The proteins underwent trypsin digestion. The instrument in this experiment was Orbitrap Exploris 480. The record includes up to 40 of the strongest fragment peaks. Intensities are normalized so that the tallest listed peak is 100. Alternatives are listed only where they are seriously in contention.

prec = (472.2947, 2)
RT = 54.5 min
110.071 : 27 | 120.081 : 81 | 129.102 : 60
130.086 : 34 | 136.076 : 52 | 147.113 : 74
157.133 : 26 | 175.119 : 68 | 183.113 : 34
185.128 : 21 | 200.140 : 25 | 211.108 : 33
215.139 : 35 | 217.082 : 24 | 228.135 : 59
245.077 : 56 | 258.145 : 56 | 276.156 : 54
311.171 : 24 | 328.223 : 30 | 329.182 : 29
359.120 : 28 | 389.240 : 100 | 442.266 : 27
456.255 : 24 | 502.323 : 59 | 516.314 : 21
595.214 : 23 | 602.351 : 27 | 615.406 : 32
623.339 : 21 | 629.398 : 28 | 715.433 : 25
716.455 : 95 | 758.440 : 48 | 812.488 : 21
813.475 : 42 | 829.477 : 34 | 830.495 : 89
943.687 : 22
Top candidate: LNTLIIEK
Estimated confidence: secure
Modifications: none | Backbone bonds with an ion: 7 of 7 | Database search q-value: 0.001
Peak annotations: 129.102 [y1-H2O] | 130.086 [y1-NH3] | 147.113 [y1] | 200.140 [a2] | 211.108 [b2-NH3] | 215.139 [int. TL] | 228.135 [b2] | 258.145 [y2-H2O] | 276.156 [y2] | 311.171 [b3-H2O] | 328.223 [int. TLI] | 329.182 [b3] | 389.240 [y3] | 442.266 [b4] | 502.323 [y4] | 615.406 [y5] | 716.455 [y6] | 812.488 [y7-H2O] | 813.475 [y7-NH3] | 830.495 [y7]